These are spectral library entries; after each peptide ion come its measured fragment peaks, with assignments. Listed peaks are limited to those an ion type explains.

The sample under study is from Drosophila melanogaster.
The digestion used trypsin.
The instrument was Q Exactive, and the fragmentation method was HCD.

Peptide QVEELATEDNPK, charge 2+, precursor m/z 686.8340
101.071 35 a1
102.055 56 imm(E)
129.102 79 y1-H2O
130.086 25 y1-NH3
147.113 55 y1
200.139 97 a2
210.124 26 b2-H2O
211.107 31 b2-NH3
226.154 20 y2-H2O
228.135 32 b2
241.081 29 internal EE-H2O
244.165 66 y2
259.092 48 internal EE
340.150 38 b3-NH3
358.208 29 y3
468.210 21 b4-H2O
473.234 19 y4
602.276 17 y5
677.828 43 precursor-H2O 2+
703.325 49 y6
774.363 100 y7
887.442 31 y8
1016.482 24 y9
1145.530 42 y10
Match confidence: high, 99%

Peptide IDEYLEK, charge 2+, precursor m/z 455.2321
102.055 11 imm(E)
129.102 49 y1-H2O
130.086 20 y1-NH3
136.076 62 imm(Y)
147.113 38 y1
201.123 40 a2
215.139 6 internal LE-CO
217.082 6 internal DE-CO
229.117 31 b2
243.134 10 internal LE
245.077 51 internal DE
258.144 40 y2-H2O
265.117 9 internal EY-CO
276.155 41 y2
293.113 17 internal EY
358.160 5 b3
388.186 6 internal EYL-H2O
389.239 41 y3
390.129 4 internal DEY-H2O
406.196 10 internal EYL
408.140 79 internal DEY
493.227 3 a4
521.223 17 b4
552.304 30 y4
663.337 12 y5-H2O
681.346 35 y5
778.359 5 y6-H2O
796.372 100 y6
Match confidence: high, 99%

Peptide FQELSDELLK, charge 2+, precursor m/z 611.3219
101.071 11 imm(Q)
102.055 8 imm(E)
120.081 100 imm(F)
129.102 32 y1-H2O
130.086 12 y1-NH3
147.113 20 y1
259.108 10 b2-NH3
260.197 7 y2
276.134 14 b2
332.108 6 internal SDE
373.281 4 y3
405.177 4 b3
445.190 6 internal ELSD
528.782 4 y9-H2O 2+
704.382 10 y6
817.472 7 y7
928.496 4 y8-H2O
946.508 15 y8
Match confidence: high, 99%